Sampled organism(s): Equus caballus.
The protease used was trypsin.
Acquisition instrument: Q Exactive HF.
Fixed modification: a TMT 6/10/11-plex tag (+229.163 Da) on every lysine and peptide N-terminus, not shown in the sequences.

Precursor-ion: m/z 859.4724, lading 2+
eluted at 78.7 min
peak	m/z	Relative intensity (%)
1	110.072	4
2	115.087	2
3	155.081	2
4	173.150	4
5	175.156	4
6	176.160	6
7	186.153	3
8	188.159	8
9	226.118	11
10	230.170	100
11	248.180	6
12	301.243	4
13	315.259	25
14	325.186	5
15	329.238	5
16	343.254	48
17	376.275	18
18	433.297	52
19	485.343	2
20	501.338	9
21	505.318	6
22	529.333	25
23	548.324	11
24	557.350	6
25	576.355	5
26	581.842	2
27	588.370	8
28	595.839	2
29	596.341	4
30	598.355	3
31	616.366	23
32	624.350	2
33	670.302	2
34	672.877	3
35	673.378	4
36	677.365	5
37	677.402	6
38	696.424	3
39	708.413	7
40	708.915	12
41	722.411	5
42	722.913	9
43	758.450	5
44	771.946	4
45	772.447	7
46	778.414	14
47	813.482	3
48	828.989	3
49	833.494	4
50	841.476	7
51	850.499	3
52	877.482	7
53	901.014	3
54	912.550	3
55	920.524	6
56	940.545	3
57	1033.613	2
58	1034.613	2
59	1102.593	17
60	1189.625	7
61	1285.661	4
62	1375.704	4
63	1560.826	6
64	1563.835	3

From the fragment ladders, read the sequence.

The neutral mass is 1716.930 Da for the 2+ precursor at m/z 859.4724.

y ladder, read from the C-terminal end, beginning with water plus a proton (19.018):
y1 376.275: +357.257 = K(+229.16)
y2 433.297: +57.022 = G
y3 548.324: +115.027 = D
y4 677.365: +129.041 = E
y5 778.414: +101.049 = T
y6 877.482: +99.068 = V
y8 1102.593: +225.111 = possibly P + Q
y9 1189.625: +87.032 = S
y10 1375.704: +186.079 = W
From the last y ion to the intact peptide (MH+): 342.23 = L/I with the terminal +229.16

b series, N-terminal end first, starting from the mass of a proton (1.007):
b1 343.254: +342.247 = L/I with the terminal +229.16
b2 529.333: +186.079 = W
b3 616.366: +87.033 = S
b5 841.476: +225.110 = possibly P + Q
b6 940.545: +99.069 = V
b ion 1285.661: +345.116 = an open gap
Interval from the last b ion to the full peptide (MH+ less H2O): 414.27 = possibly G + K(+229.16)

That gives LWS[225.110 Da]VTEDGK; these steps do not settle the rest. L is written for L/I.

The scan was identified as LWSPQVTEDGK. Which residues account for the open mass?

Gap 225.110 -> PQ (225.111)
The whole peptide comes to 1716.945 Da, against 1716.930 measured.

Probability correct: 99%
Peaks accounted for: 226.118 (internal-PQ), 230.170 (cleaved tag), 315.259 (a1), 325.186 (internal-PQV), 343.254 (b1), 376.275 (y1), 433.297 (y2), 501.338 (a2), 529.333 (b2), 548.324 (y3), 588.370 (a3), 598.355 (b3-H2O), 616.366 (b3), 670.302 (internal-PQVTED), 677.365 (y4), 778.414 (y5), 813.482 (a5), 841.476 (b5), 877.482 (y6), 912.550 (a6), 940.545 (b6), 1102.593 (y8), 1189.625 (y9), 1285.661 (b9), 1375.704 (y10)
Probably co-isolated: VLDRPGPPEGPVVISGVTAEK (3+, m/z 859.16): 505.318 (y2), 557.350 (b3), 576.355 (y3), 677.402 (y4), 833.494 (y6), 920.524 (y7), 1033.613 (y8)